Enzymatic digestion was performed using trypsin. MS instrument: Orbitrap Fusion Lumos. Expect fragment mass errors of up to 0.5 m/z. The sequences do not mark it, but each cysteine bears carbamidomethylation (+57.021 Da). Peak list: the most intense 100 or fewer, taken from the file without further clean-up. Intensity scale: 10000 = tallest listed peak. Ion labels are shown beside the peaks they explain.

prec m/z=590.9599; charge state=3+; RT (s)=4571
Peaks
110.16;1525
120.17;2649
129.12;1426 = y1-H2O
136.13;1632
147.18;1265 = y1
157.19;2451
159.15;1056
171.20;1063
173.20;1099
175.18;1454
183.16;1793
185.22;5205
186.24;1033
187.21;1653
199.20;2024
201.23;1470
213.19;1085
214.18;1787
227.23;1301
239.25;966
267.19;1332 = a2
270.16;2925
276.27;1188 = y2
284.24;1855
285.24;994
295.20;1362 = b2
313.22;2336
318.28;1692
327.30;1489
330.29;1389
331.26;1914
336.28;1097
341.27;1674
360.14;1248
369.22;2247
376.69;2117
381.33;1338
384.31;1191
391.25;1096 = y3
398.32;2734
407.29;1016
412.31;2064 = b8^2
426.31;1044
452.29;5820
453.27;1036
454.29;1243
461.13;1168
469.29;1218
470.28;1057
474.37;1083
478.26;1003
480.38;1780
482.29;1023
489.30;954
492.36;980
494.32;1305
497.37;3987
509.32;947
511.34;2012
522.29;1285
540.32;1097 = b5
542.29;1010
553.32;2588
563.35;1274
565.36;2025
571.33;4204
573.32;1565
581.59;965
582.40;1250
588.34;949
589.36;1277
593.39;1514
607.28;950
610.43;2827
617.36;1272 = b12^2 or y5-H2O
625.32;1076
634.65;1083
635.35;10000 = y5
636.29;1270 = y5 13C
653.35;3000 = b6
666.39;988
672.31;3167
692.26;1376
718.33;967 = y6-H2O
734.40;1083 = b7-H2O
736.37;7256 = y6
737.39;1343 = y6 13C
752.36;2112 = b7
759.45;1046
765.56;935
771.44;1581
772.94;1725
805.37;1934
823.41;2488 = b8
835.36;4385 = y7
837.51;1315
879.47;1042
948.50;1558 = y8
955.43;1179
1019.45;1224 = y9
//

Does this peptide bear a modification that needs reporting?
Yes. Modification list: oxidation on M1 and oxidation on M13.

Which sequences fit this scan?
* M(+15.99)FTGSIVALVTPM(+15.99)DEK - secure, 99%

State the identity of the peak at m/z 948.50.
m/z 948.50 = y8; the last 8 residues (LVTPMDEK), charge 1+.

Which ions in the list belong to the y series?
y1, y2, y3, y5, y6, y7, y8 and y9.

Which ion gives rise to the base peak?
The peak at m/z 635.35 is assigned to y5, which represents the last 5 residues (PMDEK), charge 1+.